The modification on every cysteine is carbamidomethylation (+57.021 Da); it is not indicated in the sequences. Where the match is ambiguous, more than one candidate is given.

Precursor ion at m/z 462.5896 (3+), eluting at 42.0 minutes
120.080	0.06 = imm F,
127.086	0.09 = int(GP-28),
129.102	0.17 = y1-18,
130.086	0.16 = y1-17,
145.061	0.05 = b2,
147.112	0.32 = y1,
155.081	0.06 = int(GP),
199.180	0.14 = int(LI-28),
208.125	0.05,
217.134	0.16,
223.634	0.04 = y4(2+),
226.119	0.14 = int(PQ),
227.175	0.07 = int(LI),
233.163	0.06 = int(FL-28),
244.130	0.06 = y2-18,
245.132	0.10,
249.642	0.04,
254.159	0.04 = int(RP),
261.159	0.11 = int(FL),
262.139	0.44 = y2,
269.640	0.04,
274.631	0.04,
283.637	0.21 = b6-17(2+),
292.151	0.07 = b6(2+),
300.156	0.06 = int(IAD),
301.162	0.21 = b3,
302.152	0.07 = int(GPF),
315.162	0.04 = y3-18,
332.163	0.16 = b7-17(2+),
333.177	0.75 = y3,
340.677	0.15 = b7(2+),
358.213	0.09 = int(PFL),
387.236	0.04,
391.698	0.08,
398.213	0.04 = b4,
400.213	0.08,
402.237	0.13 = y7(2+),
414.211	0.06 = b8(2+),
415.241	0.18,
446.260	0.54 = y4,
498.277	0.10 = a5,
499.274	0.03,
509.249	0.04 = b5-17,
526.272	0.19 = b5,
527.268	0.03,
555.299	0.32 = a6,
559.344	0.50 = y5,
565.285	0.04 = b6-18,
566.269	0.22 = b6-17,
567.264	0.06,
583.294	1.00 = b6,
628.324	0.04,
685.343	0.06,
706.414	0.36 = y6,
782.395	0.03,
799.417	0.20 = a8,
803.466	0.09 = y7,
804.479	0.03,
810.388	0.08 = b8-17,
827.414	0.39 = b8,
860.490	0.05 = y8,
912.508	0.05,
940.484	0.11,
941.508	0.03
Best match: GSRPQGPFLIADK, 0.99
Elemental formula: C62H100N18O18 | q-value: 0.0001 | Species: Homo sapiens | Neutral mass: 1384.747 Da | Stretches of unproven order: G1-S2

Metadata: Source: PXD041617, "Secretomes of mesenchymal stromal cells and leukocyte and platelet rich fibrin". organism=Homo sapiens. The sample: material: L-PRF conditioned medium; extract: conditioned medium, 3 kDa ultrafiltration. Peptides were generated by digestion with trypsin. Instrument: LTQ Orbitrap Elite, HCD.